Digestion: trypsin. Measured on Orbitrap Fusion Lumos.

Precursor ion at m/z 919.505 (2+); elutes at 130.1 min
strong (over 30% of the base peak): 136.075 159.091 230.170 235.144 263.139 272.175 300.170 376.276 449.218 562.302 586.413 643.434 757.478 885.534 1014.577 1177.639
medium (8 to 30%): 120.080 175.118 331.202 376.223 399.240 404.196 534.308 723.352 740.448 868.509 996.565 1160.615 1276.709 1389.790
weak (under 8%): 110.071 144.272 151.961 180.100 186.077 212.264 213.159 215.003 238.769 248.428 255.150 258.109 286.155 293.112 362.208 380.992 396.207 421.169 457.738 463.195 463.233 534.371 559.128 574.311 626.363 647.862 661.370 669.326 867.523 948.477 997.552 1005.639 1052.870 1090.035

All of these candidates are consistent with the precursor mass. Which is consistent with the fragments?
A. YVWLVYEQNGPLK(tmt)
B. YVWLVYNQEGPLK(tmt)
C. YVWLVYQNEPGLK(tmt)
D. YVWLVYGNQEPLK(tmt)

It is A, YVWLVYEQNGPLK(tmt). b and y ions with a match: 13 for A, 11 for B, 10 for C and 10 for D.

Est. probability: 99%
Matched peaks: 136.075 = imm Y, 159.091 = imm W, 213.159 = internal LV, 230.170 = intact tag, 235.144 = a2+, 258.109 = internal EQ, 263.139 = b2+, 272.175 = internal WL-CO, 286.155 = internal VW, 293.112 = internal YE, 300.170 = internal WL, 376.223 = internal LVY, 376.276 = y1+, 399.240 = internal VWL, 421.169 = internal YEQ, 449.218 = b3+, 534.308 = a4+, 562.302 = b4+, 586.413 = y3+, 643.434 = y4+, 661.370 = b5+, 740.448 = y5-NH3+, 757.478 = y5+, 868.509 = y6-NH3+, 885.534 = y6+, 996.565 = y7-H2O+, 997.552 = y7-NH3+, 1014.577 = y7+, 1160.615 = y8-NH3+, 1177.639 = y8+, 1276.709 = y9+, 1389.790 = y10+